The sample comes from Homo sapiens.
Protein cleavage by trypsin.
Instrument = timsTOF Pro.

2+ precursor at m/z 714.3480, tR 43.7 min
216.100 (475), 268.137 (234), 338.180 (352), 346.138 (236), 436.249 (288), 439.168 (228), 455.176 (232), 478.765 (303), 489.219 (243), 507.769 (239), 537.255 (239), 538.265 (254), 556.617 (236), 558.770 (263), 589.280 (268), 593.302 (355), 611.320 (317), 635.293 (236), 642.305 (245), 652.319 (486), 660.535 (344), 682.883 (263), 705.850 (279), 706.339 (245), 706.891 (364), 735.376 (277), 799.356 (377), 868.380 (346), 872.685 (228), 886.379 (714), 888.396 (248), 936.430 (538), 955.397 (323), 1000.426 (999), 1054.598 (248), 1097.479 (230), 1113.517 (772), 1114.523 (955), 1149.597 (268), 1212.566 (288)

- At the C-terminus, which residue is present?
  Arginine [R].

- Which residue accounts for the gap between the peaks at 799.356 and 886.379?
  Gap: 87.023 | Match: serine (S) | Residue mass: 87.032

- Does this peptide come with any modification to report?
  Yes, it is modified: oxidation on M7.

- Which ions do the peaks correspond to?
  y2 +YR	338.180
y4 +WQ	652.319
y5 +M[+15.9949]	799.356
y6 +S	886.379
y7 +N	1000.426
y8 +L	1113.517
y9 +V	1212.566
b2 +SQ	216.100
y4-NH3	635.293
y6-H2O	868.380
y7-CH4SO	936.430
b6-H2O	611.320
y8 M+1	1114.523

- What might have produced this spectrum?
  SQVLNSM[+15.9949]WQYR [confident]

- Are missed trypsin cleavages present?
  None.

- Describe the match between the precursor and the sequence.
  m/z calculated: 714.3404. Resulting error: +10.6 ppm.

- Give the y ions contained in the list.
  y2, y4, y5, y6, y7, y8 and y9.

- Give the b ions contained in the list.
  b2.